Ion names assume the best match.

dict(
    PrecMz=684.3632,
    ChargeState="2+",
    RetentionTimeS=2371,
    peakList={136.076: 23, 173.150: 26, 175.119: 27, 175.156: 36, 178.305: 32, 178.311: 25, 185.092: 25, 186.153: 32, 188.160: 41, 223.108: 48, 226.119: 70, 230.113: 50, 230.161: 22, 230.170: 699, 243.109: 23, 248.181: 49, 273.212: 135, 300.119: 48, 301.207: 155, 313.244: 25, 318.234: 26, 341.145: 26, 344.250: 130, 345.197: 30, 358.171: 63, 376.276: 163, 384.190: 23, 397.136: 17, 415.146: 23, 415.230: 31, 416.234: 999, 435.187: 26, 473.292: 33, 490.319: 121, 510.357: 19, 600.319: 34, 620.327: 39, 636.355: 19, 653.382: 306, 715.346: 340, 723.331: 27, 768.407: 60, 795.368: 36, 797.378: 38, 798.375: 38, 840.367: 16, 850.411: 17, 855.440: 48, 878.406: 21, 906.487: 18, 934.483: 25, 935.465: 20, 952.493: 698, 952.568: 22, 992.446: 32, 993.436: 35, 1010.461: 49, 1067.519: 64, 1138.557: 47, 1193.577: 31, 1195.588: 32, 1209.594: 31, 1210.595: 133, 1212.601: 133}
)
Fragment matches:
* 376.276 = y1
* 490.319 = y2
* 653.382 = y3
* 768.407 = y4
* 855.440 = y5
* 952.493 = y6
* 1067.519 = y7
* 301.207 = b1
* 416.234 = b2
* 600.319 = b4
* 715.346 = b5
* 878.406 = b6
* 992.446 = b7
* 473.292 = y2-NH3
* 636.355 = y3-NH3
* 934.483 = y6-H2O
* 935.465 = y6-NH3
* 273.212 = a1
* 850.411 = a6
* 185.092 = int PS
* 300.119 = int DPS
* 415.146 = int DPSD
* 136.076 = Imm-Y
* 230.170 = intact tag
Candidate peptides:
- (+229.16)-ADPSDYNK(+229.16), probability 99%
Mods: a TMT 6/10/11-plex tag on the N-terminus and a TMT 6/10/11-plex tag on K8; Formula: C54[13C]8H96N12[15N]2O20; Calculated mass: 1366.7134 Da; Precursor mass error: -1.2 ppm; Share of listed intensity explained: 72%; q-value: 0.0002; Protein's organism: Mus musculus

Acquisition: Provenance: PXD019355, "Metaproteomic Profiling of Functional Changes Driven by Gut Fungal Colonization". Organism(s): Mus musculus. Experimental condition: material: jejunal tissue. Proteins were proteolysed with trypsin. MS2 spectra: HCD, acquired on Orbitrap Fusion Lumos.